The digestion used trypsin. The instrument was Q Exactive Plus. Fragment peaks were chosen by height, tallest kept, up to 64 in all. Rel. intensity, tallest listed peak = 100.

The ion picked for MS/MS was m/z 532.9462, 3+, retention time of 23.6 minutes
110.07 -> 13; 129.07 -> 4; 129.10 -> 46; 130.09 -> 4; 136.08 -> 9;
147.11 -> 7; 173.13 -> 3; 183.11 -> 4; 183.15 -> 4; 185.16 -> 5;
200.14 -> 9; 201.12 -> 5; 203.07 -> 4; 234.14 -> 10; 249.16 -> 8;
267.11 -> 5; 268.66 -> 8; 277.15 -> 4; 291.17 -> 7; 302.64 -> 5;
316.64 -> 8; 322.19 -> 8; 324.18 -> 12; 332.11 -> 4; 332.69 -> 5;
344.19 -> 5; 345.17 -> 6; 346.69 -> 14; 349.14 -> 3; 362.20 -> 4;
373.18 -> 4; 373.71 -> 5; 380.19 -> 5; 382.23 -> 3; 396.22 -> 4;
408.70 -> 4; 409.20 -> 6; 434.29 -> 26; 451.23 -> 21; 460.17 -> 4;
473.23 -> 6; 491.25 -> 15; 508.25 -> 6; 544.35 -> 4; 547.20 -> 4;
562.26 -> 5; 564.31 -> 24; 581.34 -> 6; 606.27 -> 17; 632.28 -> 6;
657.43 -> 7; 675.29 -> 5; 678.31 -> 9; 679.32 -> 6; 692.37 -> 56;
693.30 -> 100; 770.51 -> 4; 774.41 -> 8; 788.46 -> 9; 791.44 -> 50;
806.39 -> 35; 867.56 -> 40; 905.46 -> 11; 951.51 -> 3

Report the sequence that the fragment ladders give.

With m/z 532.9462 and charge 3+, the precursor has a neutral mass of 1595.817 Da.

y fragments, read from the C-terminus, starting with one water and one proton (19.018):
y1 147.11: +128.09 = K
y2 234.14: +87.03 = S
y3 362.20: +128.06 = Q
y4 491.25: +129.05 = E
y5 606.27: +115.02 = D
y7 806.39: +200.12 = maybe L/I + S, or T + V; order not shown
y8 905.46: +99.07 = V
What remains between the final y ion and the whole peptide (MH+)? 691.36 = a gap that this step does not resolve

From the N-terminus, the b series, with one proton (1.007) as its origin:
b? 322.19: +321.18 = a gap that this step does not resolve
b? 451.23: +129.04 = E
b? 564.31: +113.08 = L/I
b? 692.37: +128.06 = Q
b? 791.44: +99.07 = V

Combined: <321.18>ELQV<200.12>DEQSK. These steps give only the mass of each gap. L = Leu or Ile.

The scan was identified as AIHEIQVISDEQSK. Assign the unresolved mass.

AIH weighs 321.180, for the gap of 321.18.
IS weighs 200.116, for the gap of 200.12.
Calculated mass 1595.816 Da; observed 1595.817 Da.

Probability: 99%
Identified fragments: 147.11 y1, 234.14 y2, 362.20 y3, 491.25 y4, 606.27 y5, 806.39 y7, 905.46 y8, 322.19 b3, 451.23 b4, 564.31 b5, 692.37 b6, 346.69 b6++, 791.44 b7, 396.22 b7++, 129.10 y1-H2O, 130.09 y1-NH3, 344.19 y3-H2O, 345.17 y3-NH3, 473.23 y4-H2O, 675.29 y6-H2O, 508.25 y9-H2O++, 774.41 b7-NH3, 173.13 internal IS-CO, 183.11 internal IS-H2O, 201.12 internal IS, 203.07 internal SD, 267.11 internal HE, 332.11 internal SDE, 380.19 internal IHE, 460.17 internal SDEQ, 110.07 imm(H)